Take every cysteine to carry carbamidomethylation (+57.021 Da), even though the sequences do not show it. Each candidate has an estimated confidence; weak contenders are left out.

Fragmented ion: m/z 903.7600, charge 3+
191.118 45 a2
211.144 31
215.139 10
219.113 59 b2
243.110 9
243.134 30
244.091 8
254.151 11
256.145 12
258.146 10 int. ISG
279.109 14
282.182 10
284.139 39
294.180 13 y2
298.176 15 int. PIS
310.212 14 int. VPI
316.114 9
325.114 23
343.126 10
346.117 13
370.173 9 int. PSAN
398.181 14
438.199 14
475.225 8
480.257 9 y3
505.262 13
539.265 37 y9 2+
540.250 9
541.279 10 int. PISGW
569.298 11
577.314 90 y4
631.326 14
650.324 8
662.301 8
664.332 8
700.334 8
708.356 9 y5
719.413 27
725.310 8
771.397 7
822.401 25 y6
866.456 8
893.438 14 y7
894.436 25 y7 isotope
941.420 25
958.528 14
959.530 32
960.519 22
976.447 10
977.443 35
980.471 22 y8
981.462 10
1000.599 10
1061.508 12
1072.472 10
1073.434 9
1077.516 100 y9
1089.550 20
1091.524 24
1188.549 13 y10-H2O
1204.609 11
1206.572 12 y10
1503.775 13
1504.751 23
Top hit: AFVPISGWNGDNMLEPSANMPWFK with an M+1 precursor (leaning); else AFVPISGWN(+0.98)GDNMLEPSANMPWFK (doubtful)
Observed mass: 2708.258 Da (M+1 peak)

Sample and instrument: Taxonomy: Homo sapiens. Sample details: material: colon mucosa biopsy (sigmoid); clinical group: healthy control; method: nanoLC C18, Q Exactive Plus, positive DDA, label-free. These are HCD spectra.